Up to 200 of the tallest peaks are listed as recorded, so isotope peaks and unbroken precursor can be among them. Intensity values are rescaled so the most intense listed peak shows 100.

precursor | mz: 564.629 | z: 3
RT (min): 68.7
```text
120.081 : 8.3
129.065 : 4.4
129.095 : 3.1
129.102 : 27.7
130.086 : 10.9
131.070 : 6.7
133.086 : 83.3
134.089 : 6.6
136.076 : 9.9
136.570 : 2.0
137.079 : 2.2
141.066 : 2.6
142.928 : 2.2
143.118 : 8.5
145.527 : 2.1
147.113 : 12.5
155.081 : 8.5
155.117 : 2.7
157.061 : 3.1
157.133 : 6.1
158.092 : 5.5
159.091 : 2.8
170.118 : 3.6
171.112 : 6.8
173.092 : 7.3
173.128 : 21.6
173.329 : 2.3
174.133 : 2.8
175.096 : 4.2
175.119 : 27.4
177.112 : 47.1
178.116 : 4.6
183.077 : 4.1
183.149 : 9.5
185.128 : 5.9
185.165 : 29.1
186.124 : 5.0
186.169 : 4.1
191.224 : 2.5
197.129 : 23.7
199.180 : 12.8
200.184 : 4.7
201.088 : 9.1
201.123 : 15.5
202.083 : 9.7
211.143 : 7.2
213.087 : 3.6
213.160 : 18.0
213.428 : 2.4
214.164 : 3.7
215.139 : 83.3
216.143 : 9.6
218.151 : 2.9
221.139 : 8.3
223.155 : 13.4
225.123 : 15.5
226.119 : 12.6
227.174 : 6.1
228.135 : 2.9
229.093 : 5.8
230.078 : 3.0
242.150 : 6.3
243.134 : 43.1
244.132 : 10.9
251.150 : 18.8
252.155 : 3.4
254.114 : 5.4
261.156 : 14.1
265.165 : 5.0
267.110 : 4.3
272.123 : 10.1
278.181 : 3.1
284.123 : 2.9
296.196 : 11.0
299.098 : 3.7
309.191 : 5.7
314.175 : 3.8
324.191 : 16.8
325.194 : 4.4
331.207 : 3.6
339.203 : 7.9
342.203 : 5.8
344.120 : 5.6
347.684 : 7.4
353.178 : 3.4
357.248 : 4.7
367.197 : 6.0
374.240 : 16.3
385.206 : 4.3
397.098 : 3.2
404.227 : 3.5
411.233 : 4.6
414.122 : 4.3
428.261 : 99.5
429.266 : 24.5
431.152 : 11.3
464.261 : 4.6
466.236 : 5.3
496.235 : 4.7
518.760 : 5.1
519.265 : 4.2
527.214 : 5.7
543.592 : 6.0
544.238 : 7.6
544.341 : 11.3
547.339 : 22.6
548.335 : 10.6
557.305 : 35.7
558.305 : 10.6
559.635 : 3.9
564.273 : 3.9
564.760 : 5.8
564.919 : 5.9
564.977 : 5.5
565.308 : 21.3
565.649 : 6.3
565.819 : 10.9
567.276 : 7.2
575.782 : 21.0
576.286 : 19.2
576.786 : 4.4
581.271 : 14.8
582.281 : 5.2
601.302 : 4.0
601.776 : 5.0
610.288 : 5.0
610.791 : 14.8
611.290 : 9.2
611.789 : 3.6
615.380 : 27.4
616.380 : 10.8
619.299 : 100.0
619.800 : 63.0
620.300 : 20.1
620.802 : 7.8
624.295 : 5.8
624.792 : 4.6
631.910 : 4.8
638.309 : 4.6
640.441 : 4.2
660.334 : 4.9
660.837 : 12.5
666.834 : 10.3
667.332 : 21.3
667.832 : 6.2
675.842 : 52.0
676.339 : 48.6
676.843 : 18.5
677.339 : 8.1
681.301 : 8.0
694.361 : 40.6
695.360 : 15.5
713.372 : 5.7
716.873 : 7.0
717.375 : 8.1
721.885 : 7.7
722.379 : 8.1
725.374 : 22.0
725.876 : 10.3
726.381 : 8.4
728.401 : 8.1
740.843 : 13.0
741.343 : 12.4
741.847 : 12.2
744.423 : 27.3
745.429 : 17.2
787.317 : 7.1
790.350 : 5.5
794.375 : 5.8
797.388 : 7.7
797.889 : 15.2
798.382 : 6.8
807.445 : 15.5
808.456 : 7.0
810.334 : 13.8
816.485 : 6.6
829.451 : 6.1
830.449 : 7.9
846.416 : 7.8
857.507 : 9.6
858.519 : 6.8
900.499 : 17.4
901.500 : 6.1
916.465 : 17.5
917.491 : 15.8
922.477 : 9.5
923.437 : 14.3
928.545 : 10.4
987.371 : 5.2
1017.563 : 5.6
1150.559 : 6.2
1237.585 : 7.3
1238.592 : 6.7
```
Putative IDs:
- ELVLSNNDLHEPGVR (confident, 99%)
Chemical formula: C72H118N22O25
Backbone bonds with an ion: 12 of 14
Species: Mus musculus
Neutral mass: 1690.865 Da
Stretches of unproven order: E1-L2, G13-V14
Ion assignments:
155.081  internal PG
158.092  y1-NH3
173.128  internal LS-CO
174.133  internal LS-CO isotope
175.119  y1
185.165  internal LV-CO
186.169  internal LV-CO isotope
201.123  internal LS
202.083  internal SN
213.160  internal LV
214.164  internal LV isotope
215.139  a2
216.143  a2 isotope
223.155  internal LH-CO
225.123  b2-H2O
229.093  internal NN
230.078  internal ND
243.134  b2
251.150  internal LH
252.155  internal LH isotope
267.110  internal HE
284.123  internal EPG
324.191  b3-H2O
325.194  b3-H2O isotope
331.207  y3
342.203  b3
344.120  internal NND
347.684  y6++
404.227  y7++
411.233  y4-NH3
428.261  y4
429.266  y4 isotope
431.152  internal SNND
518.760  y9++
519.265  y9++ isotope
557.305  y5
558.305  y5 isotope
567.276  y10-NH3++
575.782  y10++
576.286  y10++ isotope
576.786  y10++ 2nd isotope
610.288  y11-H2O++
610.791  y11-NH3++
611.290  y11-NH3++ isotope
611.789  y11-NH3++ 2nd isotope
619.299  y11++
619.800  y11++ isotope
620.300  y11++ 2nd isotope
620.802  y11++ 3rd isotope
624.295  b11-NH3++
624.792  b11-NH3++ isotope
666.834  y12-H2O++
667.332  y12-NH3++
667.832  y12-NH3++ isotope
675.842  y12++
676.339  y12++ isotope
676.843  y12++ 2nd isotope
677.339  y12++ 3rd isotope
694.361  y6
695.360  y6 isotope
725.374  y13++
725.876  y13++ isotope
726.381  y13++ 2nd isotope
807.445  y7
922.477  y8
1150.559  y10
1237.585  y11
1238.592  y11 isotope

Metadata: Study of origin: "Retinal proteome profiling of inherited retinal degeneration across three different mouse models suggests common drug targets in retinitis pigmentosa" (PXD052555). The sample material stems from Mus musculus. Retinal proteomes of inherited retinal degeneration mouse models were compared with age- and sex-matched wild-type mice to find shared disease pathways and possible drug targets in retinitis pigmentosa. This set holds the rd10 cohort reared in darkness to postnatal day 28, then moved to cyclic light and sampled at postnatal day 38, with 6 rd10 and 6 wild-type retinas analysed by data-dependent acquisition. The sample: material: retina; genotype: wild type; health: healthy; time: postnatal day 38; setting: dark rearing to postnatal day 28, then cyclic light rearing for 9 days; sex: male. Protease used: trypsin. Fragmentation: HCD; instrument: Q Exactive.